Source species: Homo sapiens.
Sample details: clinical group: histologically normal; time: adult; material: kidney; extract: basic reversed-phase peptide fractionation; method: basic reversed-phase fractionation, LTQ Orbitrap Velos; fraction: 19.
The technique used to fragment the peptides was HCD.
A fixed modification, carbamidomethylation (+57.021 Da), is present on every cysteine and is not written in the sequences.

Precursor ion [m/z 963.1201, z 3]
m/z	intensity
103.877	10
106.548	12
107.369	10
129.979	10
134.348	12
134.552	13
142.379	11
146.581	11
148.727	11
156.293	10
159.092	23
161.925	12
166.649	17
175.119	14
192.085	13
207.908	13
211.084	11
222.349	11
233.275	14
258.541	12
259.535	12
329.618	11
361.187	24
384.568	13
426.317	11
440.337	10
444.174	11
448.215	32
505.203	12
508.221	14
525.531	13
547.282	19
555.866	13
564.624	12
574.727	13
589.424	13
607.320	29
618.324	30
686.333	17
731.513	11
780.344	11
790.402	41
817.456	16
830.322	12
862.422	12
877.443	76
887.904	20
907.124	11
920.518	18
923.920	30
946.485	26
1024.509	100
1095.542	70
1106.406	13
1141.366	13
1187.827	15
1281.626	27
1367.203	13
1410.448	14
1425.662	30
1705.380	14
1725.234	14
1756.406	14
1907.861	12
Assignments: y1 +R (175.12), y4 +ASD (448.22), y5 +V (547.28), y6 +A (618.32), y8 +TA (790.40), y9 +S (877.44), y10 +F (1024.51), y11 +A (1095.54), y12 +W (1281.63), y14 +GS (1425.66), b5 (607.32), b7 +PL (817.46), b16-H2O++ (887.90), b17-NH3++ (923.92), immonium W (159.09)
Sequence: NLIHEPLDQGNCAGSWAFSTAAVASDR
Estimated probability: 90%
Elemental formula: C123H187N37O42S | Calculated mass: 2886.3355 Da | Intensity explained: 47% | From protein: Tubulointerstitial nephritis antigen-like (TINAGL1, Q9GZM7) | Residues: 215-241 | Taxon: Homo sapiens | Measured neutral mass: 2886.338 Da | Order not shown by the fragments: N1-E5, P6-L7, D8-A13, G14-S15, T20-A21, A24-D26